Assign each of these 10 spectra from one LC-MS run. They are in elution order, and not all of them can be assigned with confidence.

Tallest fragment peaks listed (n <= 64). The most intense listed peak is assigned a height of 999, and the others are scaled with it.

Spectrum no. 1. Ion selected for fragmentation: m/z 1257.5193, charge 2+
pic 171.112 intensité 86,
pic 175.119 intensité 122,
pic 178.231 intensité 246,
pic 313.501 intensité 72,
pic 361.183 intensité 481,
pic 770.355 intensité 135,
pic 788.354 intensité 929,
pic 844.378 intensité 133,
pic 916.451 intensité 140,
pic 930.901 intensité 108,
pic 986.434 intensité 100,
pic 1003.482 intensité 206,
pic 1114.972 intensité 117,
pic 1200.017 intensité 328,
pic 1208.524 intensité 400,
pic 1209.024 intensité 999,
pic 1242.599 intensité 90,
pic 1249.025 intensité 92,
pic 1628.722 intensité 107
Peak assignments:
1209.024,precursor-H3PO4++ isotope
788.354,y8
361.183,y3
1208.524,precursor-H3PO4++
1003.482,y10
916.451,y9
844.378,y16-H3PO4++
175.119,y1
1242.599,y12-H2O
171.112,b2
Call: AVEEQGDDQDS[+79.9663]EKSKPAGSDGER (probable, 85%)
Molecular formula: C95H153N30O48P
Calculated mass: 2513.0191 Da
Error: +2.0 ppm

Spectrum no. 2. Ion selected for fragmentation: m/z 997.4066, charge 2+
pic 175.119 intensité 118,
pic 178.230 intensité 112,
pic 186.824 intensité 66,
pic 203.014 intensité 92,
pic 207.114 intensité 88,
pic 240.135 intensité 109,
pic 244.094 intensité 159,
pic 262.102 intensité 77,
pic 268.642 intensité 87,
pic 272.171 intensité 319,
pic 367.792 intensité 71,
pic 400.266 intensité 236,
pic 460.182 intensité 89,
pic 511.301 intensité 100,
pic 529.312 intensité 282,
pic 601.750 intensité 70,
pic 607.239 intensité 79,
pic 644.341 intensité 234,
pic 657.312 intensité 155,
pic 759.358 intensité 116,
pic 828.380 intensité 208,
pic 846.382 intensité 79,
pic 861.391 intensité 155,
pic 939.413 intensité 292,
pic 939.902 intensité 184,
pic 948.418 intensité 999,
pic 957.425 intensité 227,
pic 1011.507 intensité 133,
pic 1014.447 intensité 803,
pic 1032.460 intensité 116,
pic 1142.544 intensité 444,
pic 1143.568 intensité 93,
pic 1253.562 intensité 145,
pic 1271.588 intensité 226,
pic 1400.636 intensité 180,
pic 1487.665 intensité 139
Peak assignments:
948.418,precursor-H3PO4++
1014.447,y9-H3PO4
1142.544,y10-H3PO4
272.171,y2
939.413,b9
529.312,y4
400.266,y3
644.341,y5
957.425,y8-H3PO4
1271.588,y11-H3PO4
828.380,y7-H3PO4
1400.636,y12-H3PO4
244.094,b3-H2O
861.391,y15-H3PO4++
1487.665,y13-H3PO4
175.119,y1
759.358,y6
511.301,y4-H2O
607.239,b6-H2O
262.102,b3
Call: SSSFSEEKGES[+79.9663]DDEKPR (secure, 99%)
Molecular formula: C77H121N22O38P
Calculated mass: 1992.7950 Da
Error: +1.8 ppm

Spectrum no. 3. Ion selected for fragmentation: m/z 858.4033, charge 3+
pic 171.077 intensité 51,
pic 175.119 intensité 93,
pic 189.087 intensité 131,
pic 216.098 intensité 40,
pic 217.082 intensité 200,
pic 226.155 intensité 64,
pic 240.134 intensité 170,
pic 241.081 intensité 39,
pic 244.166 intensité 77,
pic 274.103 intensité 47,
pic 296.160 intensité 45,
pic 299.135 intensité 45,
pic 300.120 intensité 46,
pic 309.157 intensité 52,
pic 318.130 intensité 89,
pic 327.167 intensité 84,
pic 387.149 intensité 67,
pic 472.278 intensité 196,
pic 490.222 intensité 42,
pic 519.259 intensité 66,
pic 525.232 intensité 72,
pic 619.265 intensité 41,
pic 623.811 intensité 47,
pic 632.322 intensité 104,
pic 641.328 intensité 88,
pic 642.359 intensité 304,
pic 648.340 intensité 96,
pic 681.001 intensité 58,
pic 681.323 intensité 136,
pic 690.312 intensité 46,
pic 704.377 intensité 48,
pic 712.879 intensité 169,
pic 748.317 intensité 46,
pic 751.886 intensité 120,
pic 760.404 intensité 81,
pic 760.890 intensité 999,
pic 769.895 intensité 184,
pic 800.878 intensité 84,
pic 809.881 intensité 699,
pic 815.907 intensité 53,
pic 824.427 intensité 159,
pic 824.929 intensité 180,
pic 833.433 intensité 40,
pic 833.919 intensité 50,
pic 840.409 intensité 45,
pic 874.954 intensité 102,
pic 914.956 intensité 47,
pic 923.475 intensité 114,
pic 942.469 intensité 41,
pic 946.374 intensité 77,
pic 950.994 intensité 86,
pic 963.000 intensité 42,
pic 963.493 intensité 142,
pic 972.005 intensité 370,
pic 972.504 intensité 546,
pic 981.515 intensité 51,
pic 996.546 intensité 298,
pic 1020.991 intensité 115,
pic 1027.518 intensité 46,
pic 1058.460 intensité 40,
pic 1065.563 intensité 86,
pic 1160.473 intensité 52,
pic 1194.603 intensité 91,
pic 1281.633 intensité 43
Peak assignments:
972.504,y19-H3PO4++ isotope
972.005,y19-H3PO4++
217.082,b2
824.929,y16-H3PO4++ isotope
712.879,y13++
824.427,y16-H3PO4++
189.087,a2
1020.991,y19++
923.475,y18-H3PO4++
874.954,y17-H3PO4++
175.119,y1
1194.603,y23-H3PO4++
318.130,b3
387.149,b4-H2O
300.120,b3-H2O
296.160,PPT internal
Call: SETSQPPTPGS[+79.9663]PSHSPLHSGPRPR (uncertain, 60%); else SETSQPPT[+79.9663]PGSPSHSPLHSGPRPR (outside chance, 25%)
These differ only in where the modification sits.

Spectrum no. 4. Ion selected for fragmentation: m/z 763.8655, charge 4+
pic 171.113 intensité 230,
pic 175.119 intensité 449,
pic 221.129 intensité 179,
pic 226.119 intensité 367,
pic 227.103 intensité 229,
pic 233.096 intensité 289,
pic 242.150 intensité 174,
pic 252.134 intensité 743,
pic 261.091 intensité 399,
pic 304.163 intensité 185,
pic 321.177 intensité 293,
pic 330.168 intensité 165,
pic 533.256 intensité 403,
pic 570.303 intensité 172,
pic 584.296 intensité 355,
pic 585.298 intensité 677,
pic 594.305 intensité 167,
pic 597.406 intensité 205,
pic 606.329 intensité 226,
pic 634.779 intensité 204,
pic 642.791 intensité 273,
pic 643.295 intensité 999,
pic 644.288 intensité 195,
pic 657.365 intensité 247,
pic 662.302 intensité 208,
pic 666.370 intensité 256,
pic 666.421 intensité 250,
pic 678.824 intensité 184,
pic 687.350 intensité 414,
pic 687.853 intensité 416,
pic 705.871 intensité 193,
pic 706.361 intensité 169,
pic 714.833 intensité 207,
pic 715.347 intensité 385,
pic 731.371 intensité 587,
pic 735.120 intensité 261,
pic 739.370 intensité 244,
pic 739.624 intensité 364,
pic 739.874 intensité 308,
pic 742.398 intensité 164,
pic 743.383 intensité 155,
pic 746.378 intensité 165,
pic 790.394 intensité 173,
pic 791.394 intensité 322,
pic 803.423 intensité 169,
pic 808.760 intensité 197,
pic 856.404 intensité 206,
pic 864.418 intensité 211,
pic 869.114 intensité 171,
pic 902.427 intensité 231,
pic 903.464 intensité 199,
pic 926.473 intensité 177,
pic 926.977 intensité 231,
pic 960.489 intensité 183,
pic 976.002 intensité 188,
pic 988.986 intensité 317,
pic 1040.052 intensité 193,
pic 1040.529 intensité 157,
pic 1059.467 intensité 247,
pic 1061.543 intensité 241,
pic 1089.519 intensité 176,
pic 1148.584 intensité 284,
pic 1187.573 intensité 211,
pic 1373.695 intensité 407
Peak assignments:
252.134,b3-H3PO4
687.853,y13++ isotope
687.350,y13++
1373.695,y13
533.256,y5
739.624,precursor-H3PO4++++ isotope
791.394,b14-H3PO4++
739.874,precursor-H3PO4++++ 2nd isotope
321.177,y3
1148.584,y11
739.370,precursor-H3PO4++++
1061.543,y10
1187.573,b21-NH3++
662.302,y6
644.288,y6-H2O
790.394,y7
Call: T[+79.9663]PALS[+79.9663]PQRPLTTQQPQSGTLKEPDSSK (favoured, 65%); else T[+79.9663]PALSPQRPLT[+79.9663]TQQPQSGTLKEPDSSK (outside chance, 10%); else T[+79.9663]PALSPQRPLTT[+79.9663]QQPQSGTLKEPDSSK (outside chance, 10%)
These differ only in where the modification sits.

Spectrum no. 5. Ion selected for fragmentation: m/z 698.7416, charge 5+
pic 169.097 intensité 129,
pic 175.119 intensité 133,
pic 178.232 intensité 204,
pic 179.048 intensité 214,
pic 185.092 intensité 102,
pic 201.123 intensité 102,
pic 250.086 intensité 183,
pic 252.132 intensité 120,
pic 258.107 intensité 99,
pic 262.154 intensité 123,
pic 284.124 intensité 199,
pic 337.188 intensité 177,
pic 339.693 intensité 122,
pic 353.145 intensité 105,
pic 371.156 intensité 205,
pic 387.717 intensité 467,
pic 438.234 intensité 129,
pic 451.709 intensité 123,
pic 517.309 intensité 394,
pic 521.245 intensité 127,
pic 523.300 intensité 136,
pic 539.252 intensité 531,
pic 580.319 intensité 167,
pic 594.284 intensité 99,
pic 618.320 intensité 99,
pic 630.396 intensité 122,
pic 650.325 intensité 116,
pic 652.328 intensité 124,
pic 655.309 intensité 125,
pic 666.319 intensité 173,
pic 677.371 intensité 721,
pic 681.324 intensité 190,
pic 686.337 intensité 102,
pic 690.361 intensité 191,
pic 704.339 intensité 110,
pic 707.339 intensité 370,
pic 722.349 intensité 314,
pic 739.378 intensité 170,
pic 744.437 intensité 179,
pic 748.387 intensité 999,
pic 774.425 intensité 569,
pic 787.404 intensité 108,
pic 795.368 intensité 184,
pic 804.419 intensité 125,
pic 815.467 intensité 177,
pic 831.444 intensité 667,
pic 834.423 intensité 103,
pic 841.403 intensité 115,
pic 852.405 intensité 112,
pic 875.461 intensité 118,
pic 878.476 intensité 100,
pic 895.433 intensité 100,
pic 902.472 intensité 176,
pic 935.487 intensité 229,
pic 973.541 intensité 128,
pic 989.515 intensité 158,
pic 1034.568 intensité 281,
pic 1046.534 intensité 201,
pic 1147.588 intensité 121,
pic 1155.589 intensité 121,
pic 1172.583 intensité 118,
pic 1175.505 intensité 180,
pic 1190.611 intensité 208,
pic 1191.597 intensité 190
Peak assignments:
748.387,y17++
677.371,y7
831.444,y9
774.425,y8
387.717,y8++
1190.611,b12-H3PO4
371.156,PADS internal
1046.534,y12
284.124,PAD internal
1175.505,b11
337.188,PPAA internal
902.472,y10
739.378,y17-H2O++
580.319,y6
989.515,y11
523.300,y5
175.119,y1
169.097,PA internal
438.234,b4-H2O
804.419,b8-H3PO4
262.154,y5++
1147.588,y13
252.132,PPG internal
875.461,b9-H3PO4
185.092,SP internal
258.107,b2
Call: EQVVT[+79.9663]PPAASDIPADSPAPAPPGPTGSAGPPGPPGPR (uncertain, 55%); else EQVVTPPAASDIPADS[+79.9663]PAPAPPGPTGSAGPPGPPGPR (outside chance, 25%); else EQVVTPPAAS[+79.9663]DIPADSPAPAPPGPTGSAGPPGPPGPR (outside chance, 10%)
These differ only in where the modification sits.

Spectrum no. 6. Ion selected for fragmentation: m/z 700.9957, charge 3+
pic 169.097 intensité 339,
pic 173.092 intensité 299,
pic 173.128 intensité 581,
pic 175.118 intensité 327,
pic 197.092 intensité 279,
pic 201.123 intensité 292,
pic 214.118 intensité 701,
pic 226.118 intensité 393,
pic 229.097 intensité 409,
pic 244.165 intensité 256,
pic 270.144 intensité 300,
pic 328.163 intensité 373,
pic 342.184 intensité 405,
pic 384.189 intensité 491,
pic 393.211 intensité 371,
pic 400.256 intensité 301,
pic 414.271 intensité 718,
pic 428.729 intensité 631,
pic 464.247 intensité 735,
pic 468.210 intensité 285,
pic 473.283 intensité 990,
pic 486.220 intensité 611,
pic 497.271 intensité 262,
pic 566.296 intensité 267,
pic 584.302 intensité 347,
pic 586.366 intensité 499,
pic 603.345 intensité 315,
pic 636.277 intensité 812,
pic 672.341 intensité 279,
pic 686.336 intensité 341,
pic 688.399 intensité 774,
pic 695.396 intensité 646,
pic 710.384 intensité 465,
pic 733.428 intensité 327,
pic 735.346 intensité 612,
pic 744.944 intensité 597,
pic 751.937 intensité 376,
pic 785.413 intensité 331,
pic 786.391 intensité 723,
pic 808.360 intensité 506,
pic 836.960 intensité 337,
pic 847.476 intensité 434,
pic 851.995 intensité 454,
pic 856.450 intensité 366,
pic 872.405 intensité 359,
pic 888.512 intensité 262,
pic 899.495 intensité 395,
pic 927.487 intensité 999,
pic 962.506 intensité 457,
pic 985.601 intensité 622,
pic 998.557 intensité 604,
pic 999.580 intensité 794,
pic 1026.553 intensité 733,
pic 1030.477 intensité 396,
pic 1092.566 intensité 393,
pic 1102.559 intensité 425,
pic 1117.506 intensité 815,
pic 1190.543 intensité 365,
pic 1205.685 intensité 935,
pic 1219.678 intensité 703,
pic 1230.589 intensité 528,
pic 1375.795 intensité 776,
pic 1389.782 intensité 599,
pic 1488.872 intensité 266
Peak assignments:
1117.506,b10
1230.589,b11
1030.477,b9
175.118,y1
603.345,y5
Call: DMPLNERSSSIST[+79.9663]IDTVR (uncertain, 45%); else DMPLNERSSSIS[+79.9663]TIDTVR (uncertain, 40%)
These differ only in where the modification sits.

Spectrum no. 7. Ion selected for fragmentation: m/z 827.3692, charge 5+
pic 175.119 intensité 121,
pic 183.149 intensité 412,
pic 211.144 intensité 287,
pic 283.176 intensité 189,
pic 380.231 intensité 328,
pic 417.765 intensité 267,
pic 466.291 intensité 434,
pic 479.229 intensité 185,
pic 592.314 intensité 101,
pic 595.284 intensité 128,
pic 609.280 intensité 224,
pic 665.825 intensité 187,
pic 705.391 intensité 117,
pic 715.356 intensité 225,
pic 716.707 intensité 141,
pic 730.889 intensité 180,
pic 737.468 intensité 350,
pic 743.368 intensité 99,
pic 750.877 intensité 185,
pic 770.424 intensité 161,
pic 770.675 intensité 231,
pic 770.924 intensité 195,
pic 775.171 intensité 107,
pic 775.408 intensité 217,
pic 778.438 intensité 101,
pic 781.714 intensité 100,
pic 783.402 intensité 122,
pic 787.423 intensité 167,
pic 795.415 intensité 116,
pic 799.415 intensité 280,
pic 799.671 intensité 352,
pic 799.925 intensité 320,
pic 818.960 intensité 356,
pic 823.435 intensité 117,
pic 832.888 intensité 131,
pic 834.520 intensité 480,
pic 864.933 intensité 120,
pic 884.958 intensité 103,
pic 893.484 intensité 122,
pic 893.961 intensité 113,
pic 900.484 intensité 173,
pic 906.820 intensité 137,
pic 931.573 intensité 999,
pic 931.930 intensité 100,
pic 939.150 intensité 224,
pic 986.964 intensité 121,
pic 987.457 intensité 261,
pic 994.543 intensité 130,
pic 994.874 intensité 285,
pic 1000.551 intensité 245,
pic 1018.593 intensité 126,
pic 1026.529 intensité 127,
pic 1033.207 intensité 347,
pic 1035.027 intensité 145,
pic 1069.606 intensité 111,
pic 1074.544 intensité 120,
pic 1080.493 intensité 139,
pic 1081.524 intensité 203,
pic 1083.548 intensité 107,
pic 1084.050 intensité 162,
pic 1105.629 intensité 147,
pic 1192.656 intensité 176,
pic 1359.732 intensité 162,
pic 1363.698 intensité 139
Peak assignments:
715.356,b14++
609.280,b12++
665.825,b13++
750.877,b15++
479.229,y5
1080.493,b11
832.888,y15++
986.964,b19++
864.933,b17++
705.391,y7
592.314,y6
931.930,y17-H3PO4++
Call: C[+57.0215]GSGPVHISGQHLVAVEEDAES[+79.9663]EDEDEEDVKLLGMSGK (probable, 90%)
Molecular formula: C167H267N46O70PS2
Calculated mass: 4131.7926 Da
Error: +4.1 ppm

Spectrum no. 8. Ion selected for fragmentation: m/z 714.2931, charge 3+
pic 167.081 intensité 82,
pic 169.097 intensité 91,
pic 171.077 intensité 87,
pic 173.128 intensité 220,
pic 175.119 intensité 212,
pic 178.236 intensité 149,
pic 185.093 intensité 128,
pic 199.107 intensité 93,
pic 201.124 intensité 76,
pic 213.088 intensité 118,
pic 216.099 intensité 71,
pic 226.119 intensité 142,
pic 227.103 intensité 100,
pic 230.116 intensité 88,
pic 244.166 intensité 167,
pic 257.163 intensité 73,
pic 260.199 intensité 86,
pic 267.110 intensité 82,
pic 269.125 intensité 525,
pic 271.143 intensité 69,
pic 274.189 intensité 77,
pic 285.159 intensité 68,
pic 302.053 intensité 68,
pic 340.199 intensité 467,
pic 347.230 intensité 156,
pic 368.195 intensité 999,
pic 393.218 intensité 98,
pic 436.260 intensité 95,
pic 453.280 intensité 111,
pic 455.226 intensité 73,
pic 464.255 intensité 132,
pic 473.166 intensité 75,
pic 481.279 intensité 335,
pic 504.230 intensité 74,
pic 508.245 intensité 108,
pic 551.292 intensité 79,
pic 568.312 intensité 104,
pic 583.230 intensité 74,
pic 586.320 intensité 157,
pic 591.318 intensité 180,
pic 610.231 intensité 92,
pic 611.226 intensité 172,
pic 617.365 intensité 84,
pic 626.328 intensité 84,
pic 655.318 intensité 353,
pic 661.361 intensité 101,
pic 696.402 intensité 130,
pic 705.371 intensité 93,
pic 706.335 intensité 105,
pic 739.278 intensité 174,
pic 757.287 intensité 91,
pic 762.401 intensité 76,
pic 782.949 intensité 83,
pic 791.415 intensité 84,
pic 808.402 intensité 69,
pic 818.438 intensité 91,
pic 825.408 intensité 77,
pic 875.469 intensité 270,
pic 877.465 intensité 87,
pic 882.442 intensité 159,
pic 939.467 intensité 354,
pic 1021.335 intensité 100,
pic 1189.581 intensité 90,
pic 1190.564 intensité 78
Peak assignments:
939.467,y9
655.318,y5
875.469,y9-CH4SO
591.318,y5-CH4SO
882.442,y8
508.245,y4
1021.335,b10-H2O
393.218,y3
757.287,b8-H3PO4
216.099,b3
808.402,y7-NH3
Call: GASS[+79.9663]PDMEPSYGGGLFDM[+15.9949]VK (favoured, 75%); else GASSPDMEPS[+79.9663]YGGGLFDM[+15.9949]VK (outside chance, 5%)
These differ only in where the modification sits.

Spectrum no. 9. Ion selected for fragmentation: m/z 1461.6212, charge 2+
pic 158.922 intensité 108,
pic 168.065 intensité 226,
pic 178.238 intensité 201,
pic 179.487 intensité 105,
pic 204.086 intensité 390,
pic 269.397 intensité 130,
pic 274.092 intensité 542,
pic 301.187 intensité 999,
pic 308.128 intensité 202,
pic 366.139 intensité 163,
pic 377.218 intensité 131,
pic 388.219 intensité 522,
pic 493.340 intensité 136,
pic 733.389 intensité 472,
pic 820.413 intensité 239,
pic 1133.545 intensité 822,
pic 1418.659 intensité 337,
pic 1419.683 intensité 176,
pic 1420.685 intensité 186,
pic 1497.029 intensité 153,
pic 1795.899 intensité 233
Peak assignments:
301.187,y3
1133.545,y11
388.219,y4
733.389,y7
820.413,y8
308.128,b3
Call: GYSYFTGSS[+79.9663]PPLS[+79.9663]PSTPSESPTFSPGK (uncertain, 40%); else GYSYFTGS[+79.9663]SPPLS[+79.9663]PSTPSESPTFSPGK (outside chance, 10%); else GYSYFTGS[+79.9663]S[+79.9663]PPLSPSTPSESPTFSPGK (outside chance, 5%); else GYSYFT[+79.9663]GSSPPLS[+79.9663]PSTPSESPTFSPGK (outside chance, 5%)
These differ only in where the modification sits.

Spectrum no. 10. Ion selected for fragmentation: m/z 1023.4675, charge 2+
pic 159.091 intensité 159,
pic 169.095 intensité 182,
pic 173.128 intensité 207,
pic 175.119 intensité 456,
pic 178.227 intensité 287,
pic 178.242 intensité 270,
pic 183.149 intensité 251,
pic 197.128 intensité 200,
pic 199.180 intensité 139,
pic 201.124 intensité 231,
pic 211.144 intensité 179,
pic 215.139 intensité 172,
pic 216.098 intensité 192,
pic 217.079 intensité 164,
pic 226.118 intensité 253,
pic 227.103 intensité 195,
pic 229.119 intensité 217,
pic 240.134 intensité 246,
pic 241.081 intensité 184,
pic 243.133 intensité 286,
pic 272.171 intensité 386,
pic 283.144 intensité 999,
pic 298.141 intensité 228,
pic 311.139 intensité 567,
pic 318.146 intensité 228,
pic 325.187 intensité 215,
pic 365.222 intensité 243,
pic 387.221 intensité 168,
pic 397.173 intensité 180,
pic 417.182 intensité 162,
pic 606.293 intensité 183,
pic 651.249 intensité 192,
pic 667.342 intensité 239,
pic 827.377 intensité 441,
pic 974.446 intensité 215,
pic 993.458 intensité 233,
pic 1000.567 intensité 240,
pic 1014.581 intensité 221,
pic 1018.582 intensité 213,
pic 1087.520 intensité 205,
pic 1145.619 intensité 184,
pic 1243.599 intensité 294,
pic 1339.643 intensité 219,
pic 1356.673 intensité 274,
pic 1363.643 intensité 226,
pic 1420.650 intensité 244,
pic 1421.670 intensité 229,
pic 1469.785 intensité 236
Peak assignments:
283.144,a2
311.139,b2
827.377,y7
1420.650,y12
667.342,y6
1363.643,y11
974.446,y8
1087.520,y9
Call: YFVSEGFELFC[+57.0215]AQSFSK (probable, 90%)
Molecular formula: C96H132N20O28S
Calculated mass: 2044.9241 Da
Error: -1.8 ppm

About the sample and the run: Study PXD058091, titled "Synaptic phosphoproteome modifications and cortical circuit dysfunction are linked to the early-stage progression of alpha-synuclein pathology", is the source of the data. The biological material was derived from Mus musculus. The protease used was trypsin. Recorded with HCD fragmentation (instrument: Orbitrap Fusion Lumos).